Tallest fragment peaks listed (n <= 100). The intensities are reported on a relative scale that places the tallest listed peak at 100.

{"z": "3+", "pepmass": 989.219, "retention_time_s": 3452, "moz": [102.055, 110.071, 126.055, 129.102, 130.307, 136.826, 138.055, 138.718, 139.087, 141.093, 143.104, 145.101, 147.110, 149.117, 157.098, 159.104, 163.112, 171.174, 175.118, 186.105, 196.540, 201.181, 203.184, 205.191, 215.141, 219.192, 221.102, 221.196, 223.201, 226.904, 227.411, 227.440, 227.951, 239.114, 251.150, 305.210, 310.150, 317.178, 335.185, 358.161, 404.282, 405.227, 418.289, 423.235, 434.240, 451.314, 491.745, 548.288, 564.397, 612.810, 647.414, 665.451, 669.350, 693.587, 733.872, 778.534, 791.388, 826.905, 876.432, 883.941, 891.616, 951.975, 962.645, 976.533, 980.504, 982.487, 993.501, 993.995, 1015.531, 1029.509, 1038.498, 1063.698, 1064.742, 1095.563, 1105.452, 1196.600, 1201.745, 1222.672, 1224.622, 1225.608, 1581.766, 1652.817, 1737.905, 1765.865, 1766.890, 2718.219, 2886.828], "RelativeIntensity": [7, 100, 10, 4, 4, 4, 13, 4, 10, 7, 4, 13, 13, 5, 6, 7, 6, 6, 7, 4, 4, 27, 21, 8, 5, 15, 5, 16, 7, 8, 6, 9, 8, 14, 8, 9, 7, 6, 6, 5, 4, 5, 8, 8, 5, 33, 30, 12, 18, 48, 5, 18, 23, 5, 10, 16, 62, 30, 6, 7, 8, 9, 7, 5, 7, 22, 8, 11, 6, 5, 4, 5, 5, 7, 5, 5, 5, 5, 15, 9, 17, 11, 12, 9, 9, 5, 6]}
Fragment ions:
451.314 y(1) +K[iTRAQ8plex]
564.397 y(2) +L
665.451 y(3) +T
778.534 y(4) +L
891.616 y(5) +I
962.645 y(6) +A
1063.698 y(7) +T
434.240 b(4)^2+
982.487 b(5) +D
491.745 b(5)^2+
1095.563 b(6) +L
548.288 b(6)^2+
1224.622 b(7) +E
612.810 b(7)^2+
669.350 b(8)^2+ +L
733.872 b(9)^2+ +E
1581.766 b(10) +D
791.388 b(10)^2+
1652.817 b(11) +A
826.905 b(11)^2+
1765.865 b(12) +I
951.975 b(13)^2+ +H
993.501 b(14)-18^2+
993.995 b(14)-17^2+
1029.509 b(15)-17^2+
221.102 internal HT-18
239.114 internal HT
251.150 internal IH
310.150 internal HTA
358.161 internal EDL
423.235 internal AIHT
102.055 imm E
110.071 imm H
305.210 cleaved tag
Peptide matches:
* [iTRAQ8plex]-RYNEDLELEDAIHTAILTLK[iTRAQ8plex] (0.99)
Mods: an iTRAQ 8-plex tag on the N-terminus and an iTRAQ 8-plex tag on K20; Molecular formula: C118[13C]14H217N33[15N]2O41; Theoretical neutral mass: 2964.6382 Da; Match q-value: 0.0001; Taxon: Capra hircus

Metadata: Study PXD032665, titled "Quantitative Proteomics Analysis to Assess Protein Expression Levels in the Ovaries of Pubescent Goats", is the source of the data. The sample derives from Capra hircus. Sample conditions: strain: Anhui white goat; material: ovary; itraq mix: prepubertal and pubertal ovaries. The proteins were cleaved with trypsin. MS used: Q Exactive HF.